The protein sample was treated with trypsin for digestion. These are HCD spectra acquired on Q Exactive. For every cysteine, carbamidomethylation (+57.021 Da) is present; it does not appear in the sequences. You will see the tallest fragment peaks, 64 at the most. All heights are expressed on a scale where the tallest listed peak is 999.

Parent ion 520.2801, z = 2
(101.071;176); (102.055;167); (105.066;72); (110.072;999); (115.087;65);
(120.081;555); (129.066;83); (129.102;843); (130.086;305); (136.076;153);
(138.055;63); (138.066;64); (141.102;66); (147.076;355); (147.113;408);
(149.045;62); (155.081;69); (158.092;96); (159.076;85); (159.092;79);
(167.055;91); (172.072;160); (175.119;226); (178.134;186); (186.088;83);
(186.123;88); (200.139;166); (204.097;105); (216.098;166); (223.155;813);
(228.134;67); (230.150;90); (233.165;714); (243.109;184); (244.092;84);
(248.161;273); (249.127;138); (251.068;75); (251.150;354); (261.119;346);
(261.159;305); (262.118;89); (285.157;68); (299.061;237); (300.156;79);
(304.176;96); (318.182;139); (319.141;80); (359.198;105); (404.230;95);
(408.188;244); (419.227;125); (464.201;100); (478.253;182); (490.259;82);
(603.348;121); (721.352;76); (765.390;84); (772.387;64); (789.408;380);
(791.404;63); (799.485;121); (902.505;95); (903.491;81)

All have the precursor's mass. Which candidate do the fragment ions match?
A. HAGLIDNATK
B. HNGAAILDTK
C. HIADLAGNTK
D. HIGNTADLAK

Option C: HIADLAGNTK.

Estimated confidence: confident, 99%
Ion assignments: y1 at 147.11, y2 at 248.16, y4 at 419.23, y5 at 490.26, y6 at 603.35, y8 at 789.41, y9 at 902.51, b2 at 251.15, y1-H2O at 129.10, y1-NH3 at 130.09, y2-H2O at 230.15, y8-NH3 at 772.39, b3-H2O at 304.18, a2 at 223.16, AGN internal at 243.11, IAD internal at 300.16, Imm-H at 110.07